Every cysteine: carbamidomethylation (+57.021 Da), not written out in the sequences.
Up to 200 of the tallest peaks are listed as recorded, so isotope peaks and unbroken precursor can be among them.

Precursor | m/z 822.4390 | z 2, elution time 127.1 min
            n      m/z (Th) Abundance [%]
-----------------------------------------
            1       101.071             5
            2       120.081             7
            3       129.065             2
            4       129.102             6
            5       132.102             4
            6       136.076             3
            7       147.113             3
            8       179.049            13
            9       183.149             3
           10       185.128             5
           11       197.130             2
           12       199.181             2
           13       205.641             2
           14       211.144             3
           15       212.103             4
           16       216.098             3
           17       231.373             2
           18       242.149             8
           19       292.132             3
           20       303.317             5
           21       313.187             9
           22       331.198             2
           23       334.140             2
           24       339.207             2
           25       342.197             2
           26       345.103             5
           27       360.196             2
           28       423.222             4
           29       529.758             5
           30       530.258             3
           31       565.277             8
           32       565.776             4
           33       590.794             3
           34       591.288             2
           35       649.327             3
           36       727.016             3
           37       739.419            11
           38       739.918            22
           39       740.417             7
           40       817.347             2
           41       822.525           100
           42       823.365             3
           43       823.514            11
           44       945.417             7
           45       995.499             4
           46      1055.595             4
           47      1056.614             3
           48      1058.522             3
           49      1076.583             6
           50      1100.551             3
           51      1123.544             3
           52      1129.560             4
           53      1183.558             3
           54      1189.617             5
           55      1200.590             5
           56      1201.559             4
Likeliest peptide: AGSGTSQLDQLAALQAL
Probability: 99%
Alternatives: n/a
Mods: none; Chemical formula: C69H118N20O26; Monoisotopic mass: 1642.8526 Da; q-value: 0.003; Precursor neutral mass: 1642.863 Da
Annotation: y3-H2O (313.187), b10 (945.417), b13 (1200.590), y2-H2O (185.128), a2 (101.071), y10 (1055.595), y1 (132.102), b12 (1129.560), b3 (216.098), b13-NH3 (1183.558), b11 (1058.522), y3 (331.198), b2 (129.065)

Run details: Proteolysis: trypsin. Peptides were fragmented with HCD.